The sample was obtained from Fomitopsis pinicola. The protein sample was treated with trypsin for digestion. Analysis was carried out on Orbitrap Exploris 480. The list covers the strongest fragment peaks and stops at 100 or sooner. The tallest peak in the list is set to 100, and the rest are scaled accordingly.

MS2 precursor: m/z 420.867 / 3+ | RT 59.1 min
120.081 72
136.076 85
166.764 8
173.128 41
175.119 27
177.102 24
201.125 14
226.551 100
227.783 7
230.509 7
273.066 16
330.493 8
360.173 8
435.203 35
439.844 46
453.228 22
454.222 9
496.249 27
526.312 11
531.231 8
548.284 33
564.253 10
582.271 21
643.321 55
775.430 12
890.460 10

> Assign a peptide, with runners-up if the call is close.
YRDLMEFMR
Conf.: 99%
Other candidates: none found

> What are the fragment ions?
136.076 [Y immonium], 120.081 [F immonium], 435.203 [b3+], 548.284 [b4+], 175.119 [y1+], 453.228 [y3+], 582.271 [y4+]

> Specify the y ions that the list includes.
y1, y3 and y4.

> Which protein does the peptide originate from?
RNA-binding domain-containing protein (DAEQUDRAFT_765646, A0A165Q6V7, Daedalea quercina), residues 136 to 144 (not unique: other genes encoding it, 1).

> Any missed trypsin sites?
Missed cleavage count: 1; located after R2.